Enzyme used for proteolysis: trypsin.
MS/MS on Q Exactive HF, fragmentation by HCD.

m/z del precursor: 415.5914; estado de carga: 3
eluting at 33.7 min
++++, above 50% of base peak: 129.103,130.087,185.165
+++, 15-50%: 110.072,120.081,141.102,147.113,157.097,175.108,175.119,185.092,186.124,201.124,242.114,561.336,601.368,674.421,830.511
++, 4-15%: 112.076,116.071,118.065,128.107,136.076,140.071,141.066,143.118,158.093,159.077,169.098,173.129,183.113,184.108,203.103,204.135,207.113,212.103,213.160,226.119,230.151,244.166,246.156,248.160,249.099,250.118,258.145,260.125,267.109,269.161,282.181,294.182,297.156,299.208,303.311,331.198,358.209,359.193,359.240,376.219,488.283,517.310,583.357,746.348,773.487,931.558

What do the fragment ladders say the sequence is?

Taking the precursor at m/z 415.5914 with its charge of 3+, we get a neutral mass of 1243.752 Da.

The y ions, taken from the C-terminus, build up from water plus a proton (19.018):
y1 147.113: +128.095 = K
y2 248.160: +101.047 = T
y3 376.219: +128.059 = Q
y4 561.336: +185.117 = K(+57.02)
y5 674.421: +113.085 = L/I
y6 773.487: +99.066 = V
y7 830.511: +57.024 = G
y8 931.558: +101.047 = T
What is left from the last y ion to MH+: 313.20 = a gap (residues unknown)

Reading, N- to C-terminus: [gap 313.20]TGVLK[+57.0215]QTK (unresolved stretches are given as masses). I and L are not distinguished.

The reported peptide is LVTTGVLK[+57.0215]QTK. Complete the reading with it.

The gap of 313.20 is LVT, calculated 313.200.
Peptide mass: 1243.750 Da (calculated).

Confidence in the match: 90%
Annotated peaks: 129.103 -> y(1)-H2O, 185.165 -> a(2), 130.087 -> y(1)-NH3, 830.511 -> y(7), 674.421 -> y(5), 147.113 -> y(1), 561.336 -> y(4), 242.114 -> int TTG-H2O, 213.160 -> b(2), 359.193 -> y(3)-NH3, 258.145 -> int TGV, 931.558 -> y(8), 376.219 -> y(3), 773.487 -> y(6), 358.209 -> y(3)-H2O, 248.160 -> y(2), 260.125 -> int TTG, 116.071 -> y(2)-NH3²⁺, 230.151 -> y(2)-H2O